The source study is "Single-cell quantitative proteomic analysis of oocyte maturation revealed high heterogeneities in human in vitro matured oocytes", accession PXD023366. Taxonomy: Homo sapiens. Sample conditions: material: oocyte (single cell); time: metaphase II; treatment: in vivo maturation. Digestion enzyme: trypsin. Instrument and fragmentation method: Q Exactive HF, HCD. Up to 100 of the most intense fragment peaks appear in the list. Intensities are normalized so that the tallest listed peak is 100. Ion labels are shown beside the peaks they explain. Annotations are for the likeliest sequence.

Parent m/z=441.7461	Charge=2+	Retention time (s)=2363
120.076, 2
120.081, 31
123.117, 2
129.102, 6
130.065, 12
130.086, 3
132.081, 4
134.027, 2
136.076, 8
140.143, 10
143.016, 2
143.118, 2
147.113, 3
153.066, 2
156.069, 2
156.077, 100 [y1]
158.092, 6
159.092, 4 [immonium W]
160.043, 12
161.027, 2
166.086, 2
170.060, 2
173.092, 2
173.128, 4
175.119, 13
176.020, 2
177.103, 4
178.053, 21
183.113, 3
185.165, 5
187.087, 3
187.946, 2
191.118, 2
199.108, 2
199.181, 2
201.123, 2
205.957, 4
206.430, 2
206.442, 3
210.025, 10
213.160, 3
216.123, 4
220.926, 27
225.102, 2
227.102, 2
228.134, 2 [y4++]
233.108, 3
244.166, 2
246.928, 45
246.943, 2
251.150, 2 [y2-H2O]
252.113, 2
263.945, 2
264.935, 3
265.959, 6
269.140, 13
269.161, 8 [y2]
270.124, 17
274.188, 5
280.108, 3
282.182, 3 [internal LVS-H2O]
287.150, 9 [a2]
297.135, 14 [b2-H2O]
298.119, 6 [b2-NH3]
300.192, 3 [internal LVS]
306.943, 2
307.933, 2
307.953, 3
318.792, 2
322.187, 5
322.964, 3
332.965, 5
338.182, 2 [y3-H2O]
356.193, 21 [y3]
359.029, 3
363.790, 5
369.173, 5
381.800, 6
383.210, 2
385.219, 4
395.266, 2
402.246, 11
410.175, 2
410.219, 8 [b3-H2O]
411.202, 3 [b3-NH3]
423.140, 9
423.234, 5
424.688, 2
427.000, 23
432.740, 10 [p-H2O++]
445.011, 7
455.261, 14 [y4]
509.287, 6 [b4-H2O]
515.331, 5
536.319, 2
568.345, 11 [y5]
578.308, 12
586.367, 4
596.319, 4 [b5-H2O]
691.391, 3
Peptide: QWLVSIH (confidence 99%)
PTMs: none
Theoretical neutral mass: 881.4759 Da
Precursor mass error: +1.9 ppm
Matched intensity: 33%
Organism: Homo sapiens
Observed mass: 881.478 Da
Peptide ends: one end was not made by the enzyme
Residues whose order the peaks leave open: Q1-W2